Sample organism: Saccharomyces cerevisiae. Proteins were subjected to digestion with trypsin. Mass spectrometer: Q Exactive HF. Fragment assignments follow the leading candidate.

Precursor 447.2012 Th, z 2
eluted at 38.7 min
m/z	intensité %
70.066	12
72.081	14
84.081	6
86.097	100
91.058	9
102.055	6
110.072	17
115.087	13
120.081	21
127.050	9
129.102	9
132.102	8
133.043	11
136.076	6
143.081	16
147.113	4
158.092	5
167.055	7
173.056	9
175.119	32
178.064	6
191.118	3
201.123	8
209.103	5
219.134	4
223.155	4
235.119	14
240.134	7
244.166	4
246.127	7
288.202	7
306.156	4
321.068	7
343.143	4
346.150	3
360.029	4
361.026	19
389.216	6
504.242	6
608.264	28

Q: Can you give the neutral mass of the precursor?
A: Neutral mass = 2 × (m/z − 1.00728) = 892.388 Da.

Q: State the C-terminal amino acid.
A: Arginine, written R.

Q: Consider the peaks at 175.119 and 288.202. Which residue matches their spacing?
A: The gap equals 113.083 and corresponds to leucine or isoleucine (L/I), which has a residue mass of 113.084.

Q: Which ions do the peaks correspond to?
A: y1 +R 175.119, y2 +I 288.202, y4 +C[Carbamidomethyl]C[Carbamidomethyl] 608.264, b2 +DG 173.056, y1-NH3 158.092, imm L/I 86.097, imm C(cam) 133.043

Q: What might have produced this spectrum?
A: DGLC[Carbamidomethyl]C[Carbamidomethyl]IR
Certainty: good
Runners-up: -

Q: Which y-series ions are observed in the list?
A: y1, y2 and y4.

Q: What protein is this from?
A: Phosphoribosylformylglycinamidine synthase (ADE6, P38972), residues 1274 to 1280.

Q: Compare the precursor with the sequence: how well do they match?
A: The error is -1.9 ppm relative to the theoretical m/z of 447.2020.